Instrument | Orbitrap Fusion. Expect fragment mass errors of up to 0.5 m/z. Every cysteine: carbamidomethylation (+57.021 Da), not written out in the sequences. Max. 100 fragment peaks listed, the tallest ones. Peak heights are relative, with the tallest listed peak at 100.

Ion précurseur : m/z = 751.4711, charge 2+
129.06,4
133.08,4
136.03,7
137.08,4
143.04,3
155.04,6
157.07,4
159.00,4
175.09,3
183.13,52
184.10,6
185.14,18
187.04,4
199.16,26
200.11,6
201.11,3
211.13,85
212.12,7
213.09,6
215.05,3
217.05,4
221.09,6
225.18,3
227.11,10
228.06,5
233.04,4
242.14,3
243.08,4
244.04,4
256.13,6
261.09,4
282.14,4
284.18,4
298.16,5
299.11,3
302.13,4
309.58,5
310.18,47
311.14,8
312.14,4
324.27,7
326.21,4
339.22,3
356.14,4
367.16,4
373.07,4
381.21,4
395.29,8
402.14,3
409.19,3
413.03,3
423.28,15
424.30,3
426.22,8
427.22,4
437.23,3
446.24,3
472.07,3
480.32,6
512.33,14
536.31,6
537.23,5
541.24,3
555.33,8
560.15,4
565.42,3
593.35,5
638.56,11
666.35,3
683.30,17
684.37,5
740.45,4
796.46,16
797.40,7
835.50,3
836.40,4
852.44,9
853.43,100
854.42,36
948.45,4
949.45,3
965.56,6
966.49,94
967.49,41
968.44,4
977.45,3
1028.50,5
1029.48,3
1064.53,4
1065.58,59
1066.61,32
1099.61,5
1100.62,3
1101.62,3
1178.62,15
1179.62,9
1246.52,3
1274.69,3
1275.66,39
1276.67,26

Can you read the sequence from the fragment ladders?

The precursor is at m/z 751.4711, its charge is 2+, and its neutral mass is 1500.928 Da.

y series, C-terminal residue first, counted from water plus a proton (19.018):
y(n) 185.14: +166.12 = an unread stretch
y(n) 298.16: +113.02 = L/I
y(n) 426.22: +128.06 = K/Q
y(n) 555.33: +129.11 = E
y(n) 683.30: +127.97 = K/Q
y(n) 796.46: +113.16 = L/I
y(n) 853.43: +56.97 = G
y(n) 966.49: +113.06 = L/I
y(n) 1065.58: +99.09 = V
y(n) 1178.62: +113.04 = L/I
y(n) 1275.66: +97.04 = P
The whole peptide (MH+) lies 226.27 above the last y ion, matching a gap, perhaps E + P, or L/I + L/I

In the b series, reading runs from the N-terminus and begins at a proton (1.007):
b2 227.11: +226.10 = a gap, perhaps E + P, or L/I + L/I
b3 324.27: +97.16 = P
b4 437.23: +112.96 = L/I
b5 536.31: +99.08 = V

From these steps alone: [226.10]PLVLGL(K/Q)E(K/Q)L[166.12]. Read L as L or I.

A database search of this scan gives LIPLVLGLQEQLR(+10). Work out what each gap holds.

226.10: LI, 226.168 by calculation
166.12: R(+10), 166.109 by calculation
Calculated mass 1500.927 Da; observed 1500.928 Da.

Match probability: 99%
Annotation:
185.14	y1
298.16	y2
426.22	y3
555.33	y4
683.30	y5
796.46	y6
853.43	y7
966.49	y8
1065.58	y9
1178.62	y10
1275.66	y11
638.56	y11²⁺
227.11	b2
324.27	b3
437.23	b4
536.31	b5
666.35	y5-NH3
835.50	y7-H2O
836.40	y7-NH3
948.45	y8-H2O
199.16	a2
684.37	y5 M+1
797.40	y6 M+1
854.42	y7 M+1
967.49	y8 M+1
1066.61	y9 M+1
1179.62	y10 M+1
1276.67	y11 M+1